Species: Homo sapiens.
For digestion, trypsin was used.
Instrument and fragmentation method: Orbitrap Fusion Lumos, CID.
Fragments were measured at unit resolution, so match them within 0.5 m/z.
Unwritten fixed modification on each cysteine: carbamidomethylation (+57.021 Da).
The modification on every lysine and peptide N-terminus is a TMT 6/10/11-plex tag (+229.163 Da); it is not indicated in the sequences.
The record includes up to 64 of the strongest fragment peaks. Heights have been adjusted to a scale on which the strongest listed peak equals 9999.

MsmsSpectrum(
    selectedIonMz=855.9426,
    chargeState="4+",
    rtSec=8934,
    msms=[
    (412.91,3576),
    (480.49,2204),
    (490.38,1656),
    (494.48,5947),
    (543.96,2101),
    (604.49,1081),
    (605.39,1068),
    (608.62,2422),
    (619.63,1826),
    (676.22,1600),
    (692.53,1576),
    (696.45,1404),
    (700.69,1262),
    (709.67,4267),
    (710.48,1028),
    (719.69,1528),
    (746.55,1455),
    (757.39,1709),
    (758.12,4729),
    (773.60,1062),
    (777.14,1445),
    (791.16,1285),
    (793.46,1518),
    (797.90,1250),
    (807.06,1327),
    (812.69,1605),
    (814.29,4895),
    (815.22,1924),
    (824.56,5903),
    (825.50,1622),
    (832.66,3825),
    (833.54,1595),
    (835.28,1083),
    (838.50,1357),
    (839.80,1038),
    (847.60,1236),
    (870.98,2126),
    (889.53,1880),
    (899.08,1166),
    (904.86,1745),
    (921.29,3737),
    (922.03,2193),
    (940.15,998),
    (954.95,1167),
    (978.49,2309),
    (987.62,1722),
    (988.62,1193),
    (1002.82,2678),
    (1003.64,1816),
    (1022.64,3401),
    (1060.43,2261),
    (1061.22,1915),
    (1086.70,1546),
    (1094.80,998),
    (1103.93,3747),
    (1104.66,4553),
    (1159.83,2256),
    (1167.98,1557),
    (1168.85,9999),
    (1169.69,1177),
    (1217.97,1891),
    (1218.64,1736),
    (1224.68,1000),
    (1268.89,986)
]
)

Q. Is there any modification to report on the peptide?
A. No reportable modification.

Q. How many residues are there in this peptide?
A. The peptide is 25 residues long.

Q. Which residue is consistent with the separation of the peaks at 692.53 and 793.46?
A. The interval measures 100.93 and matches threonine (T), residue mass 101.05.

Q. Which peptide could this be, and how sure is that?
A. HTLDQYVESDYTLLYLHHGLTSDNK (99%)

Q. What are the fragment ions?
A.
* 490.38 = y2+
* 692.53 = y4+
* 793.46 = y5+
* 814.29 = y12++
* 921.29 = y14++
* 1002.82 = y15++
* 1060.43 = y16++
* 1103.93 = y17++
* 1167.98 = y18++
* 1217.97 = y19++
* 696.45 = b4+
* 824.56 = b5+
* 412.91 = b5++
* 987.62 = b6+
* 494.48 = b6++
* 1086.70 = b7+
* 543.96 = b7++
* 709.67 = b10++
* 791.16 = b11++
* 832.66 = b12-H2O++
* 825.50 = b5+ iso1
* 988.62 = b6+ iso1